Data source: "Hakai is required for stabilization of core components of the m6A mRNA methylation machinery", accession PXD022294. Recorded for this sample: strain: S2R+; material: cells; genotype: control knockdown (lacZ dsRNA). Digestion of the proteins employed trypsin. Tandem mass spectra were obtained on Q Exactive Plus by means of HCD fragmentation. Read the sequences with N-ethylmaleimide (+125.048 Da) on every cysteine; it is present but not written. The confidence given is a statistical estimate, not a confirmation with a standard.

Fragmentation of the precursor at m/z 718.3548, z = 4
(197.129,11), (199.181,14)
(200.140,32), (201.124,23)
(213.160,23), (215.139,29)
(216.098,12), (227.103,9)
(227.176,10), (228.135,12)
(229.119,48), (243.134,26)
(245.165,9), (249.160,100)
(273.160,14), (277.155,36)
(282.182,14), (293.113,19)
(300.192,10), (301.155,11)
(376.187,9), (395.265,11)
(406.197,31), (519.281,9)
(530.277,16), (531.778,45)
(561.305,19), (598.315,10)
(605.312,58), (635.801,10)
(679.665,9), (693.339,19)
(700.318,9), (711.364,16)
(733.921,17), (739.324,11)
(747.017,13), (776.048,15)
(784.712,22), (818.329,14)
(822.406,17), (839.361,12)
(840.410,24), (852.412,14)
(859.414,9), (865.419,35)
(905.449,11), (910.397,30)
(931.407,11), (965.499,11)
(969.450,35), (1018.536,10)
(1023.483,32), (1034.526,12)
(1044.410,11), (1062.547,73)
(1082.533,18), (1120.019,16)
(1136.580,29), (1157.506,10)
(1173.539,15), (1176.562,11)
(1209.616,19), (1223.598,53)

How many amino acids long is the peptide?
It has 23 residues.

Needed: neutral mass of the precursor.
2869.390 Da; that is (m/z − 1.00728) times 4.

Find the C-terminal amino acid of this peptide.
Lysine, symbol K.

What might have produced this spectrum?
LYELISDQRTDDPELLEFYHM[Oxidation]VK (confidence 0.99)

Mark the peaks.
y4 = 530.277, y5 +Y = 693.339, y6 +F = 840.410, y7 +E = 969.450, y8 +L = 1082.533, y9++ +L = 598.315, y11++ +PE = 711.364, y16+++ = 679.665, y18++ +SD = 1120.019, y18+++ = 747.017, y19++ +I = 1176.562, y19+++ = 784.712, y20+++ +L = 822.406, y21+++ +E = 865.419, b2 +LY = 277.155, b3 +E = 406.197, b4 +L = 519.281, y3-NH3 = 376.187, y7-CH4SO = 905.449, y8-CH4SO = 1018.536, a2 = 249.160

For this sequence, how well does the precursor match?
From the calculated m/z, 718.3534, an error of +2.0 ppm follows.

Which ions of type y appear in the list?
y4, y5, y6, y7, y8, y9, y11, y16, y18, y19, y20 and y21.